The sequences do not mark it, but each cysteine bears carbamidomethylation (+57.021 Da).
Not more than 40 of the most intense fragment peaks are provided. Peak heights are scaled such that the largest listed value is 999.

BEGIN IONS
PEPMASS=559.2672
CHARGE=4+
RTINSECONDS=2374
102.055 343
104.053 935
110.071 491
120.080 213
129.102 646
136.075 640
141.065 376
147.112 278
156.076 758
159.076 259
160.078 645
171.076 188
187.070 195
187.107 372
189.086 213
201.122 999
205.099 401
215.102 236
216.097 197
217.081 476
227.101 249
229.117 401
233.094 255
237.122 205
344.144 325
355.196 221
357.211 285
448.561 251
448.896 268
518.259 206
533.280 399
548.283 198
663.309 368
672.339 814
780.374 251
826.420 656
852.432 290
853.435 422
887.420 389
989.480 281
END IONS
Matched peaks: [(147.112, "y1 +K"), (826.420, "y7"), (989.480, "y8 +Y"), (672.339, "y11++ +PEK"), (448.561, "y11+++"), (780.374, "y13++ +TD"), (887.420, "y15++ +DV"), (233.094, "b2 +MT"), (129.102, "y1-H2O"), (205.099, "a2"), (344.144, "internal DID"), (355.196, "internal PEK"), (518.259, "internal PEKY"), (102.055, "imm E"), (104.053, "imm M"), (110.071, "imm H"), (136.075, "imm Y"), (448.896, "y11+++ isotope")]
Peptide: MTDIDVTDPEKYPHMQSVK - 90%
Mods: none
Monoisotopic mass: 2233.0395 Da
Precursor error: +0.1 ppm
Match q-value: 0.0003
Source protein: U6 snRNA-associated Sm-like protein LSm2 (LOC116289196, A0A6P8H6B6)
Position in protein: 40-58
Residues whose order the peaks leave open: M1-T2, D3-I4, D5-V6, T7-D8, P9-K11, P13-V18

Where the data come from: In terms of species, the sample is from Actinia fragacea. SDT lysis with sonication (tissues homogenised), FASP with trypsin digestion, C18 desalting; nano-LC-MS/MS on PepMap C18 column, Q Exactive HF, positive mode, data-dependent top-15 acquisition. Conditions of this sample: extract: SDT buffer protein extract, trypsin digest. Digestion of the proteins employed trypsin. Spectrometer: Q Exactive HF.